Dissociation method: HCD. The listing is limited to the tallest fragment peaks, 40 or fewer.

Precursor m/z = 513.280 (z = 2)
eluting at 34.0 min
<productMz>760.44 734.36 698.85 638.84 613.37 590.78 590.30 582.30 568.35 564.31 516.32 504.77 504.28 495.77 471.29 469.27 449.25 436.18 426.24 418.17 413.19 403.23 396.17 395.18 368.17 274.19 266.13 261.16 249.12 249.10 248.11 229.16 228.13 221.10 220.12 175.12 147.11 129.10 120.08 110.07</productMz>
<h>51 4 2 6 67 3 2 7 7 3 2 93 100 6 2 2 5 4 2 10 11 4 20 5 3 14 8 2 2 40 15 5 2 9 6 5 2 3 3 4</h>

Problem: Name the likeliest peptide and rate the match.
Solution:
- QHFPIEVR - 0.99

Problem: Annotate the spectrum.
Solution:
110.07 immonium H
120.08 immonium F
175.12 y1
248.11 b2-18
249.10 b2-17
266.13 b2
274.19 y2
368.17 b6-17^2
395.18 b3-18
396.17 b3-17
403.23 y3
413.19 b3
449.25 y7^2
504.28 parent-18^2
504.77 parent-17^2
516.32 y4
613.37 y5
734.36 b6-18
760.44 y6

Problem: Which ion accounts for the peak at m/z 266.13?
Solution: The peak at m/z 266.13 is assigned to b2, which represents the first 2 residues (QH), charge 1+.

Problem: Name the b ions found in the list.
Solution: b2 and b3.

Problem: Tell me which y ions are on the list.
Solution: y1, y2, y3, y4, y5, y6 and y7.

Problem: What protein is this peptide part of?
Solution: Signal transducer and activator of transcription 5A (STAT5A, P42229), residues 24 to 31 (not unique: other genes encoding it, 1).